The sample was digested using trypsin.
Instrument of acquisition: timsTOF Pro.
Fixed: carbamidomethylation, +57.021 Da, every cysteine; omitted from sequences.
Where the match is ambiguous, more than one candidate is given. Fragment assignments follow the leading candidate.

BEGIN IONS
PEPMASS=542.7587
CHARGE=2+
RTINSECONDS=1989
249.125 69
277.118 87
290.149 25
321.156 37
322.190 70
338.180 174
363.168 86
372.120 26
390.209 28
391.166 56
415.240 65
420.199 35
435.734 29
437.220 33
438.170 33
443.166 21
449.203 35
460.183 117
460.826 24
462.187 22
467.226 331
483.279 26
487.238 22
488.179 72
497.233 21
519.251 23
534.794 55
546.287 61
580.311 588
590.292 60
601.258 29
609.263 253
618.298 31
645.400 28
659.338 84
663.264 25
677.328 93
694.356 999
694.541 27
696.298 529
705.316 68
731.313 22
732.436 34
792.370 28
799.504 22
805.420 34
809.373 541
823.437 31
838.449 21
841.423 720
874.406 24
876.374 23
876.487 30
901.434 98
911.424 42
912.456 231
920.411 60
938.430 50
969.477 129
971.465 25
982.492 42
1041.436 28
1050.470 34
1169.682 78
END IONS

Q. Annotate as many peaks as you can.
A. 321.156 y2-17, 338.180 y2, 363.168 a4, 391.166 b4, 467.226 y3, 488.179 b5-17, 580.311 y4, 590.292 a6, 601.258 b6-17, 618.298 b6, 677.328 y5-17, 694.356 y5, 841.423 y6, 912.456 y7, 969.477 y8

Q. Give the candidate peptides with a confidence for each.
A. N[Deamidated]GAFNIEYR [0.99]

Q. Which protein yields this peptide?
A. 16S rRNA (Cytosine967-C5)-methyltransferase (SAMN05444388_102336, A0A1M5J1I5), residues 272 to 280 (shared; other genes: 1).

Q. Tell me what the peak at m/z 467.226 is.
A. The identity of the m/z 467.226 peak is y3: the last 3 residues (EYR), charge 1+.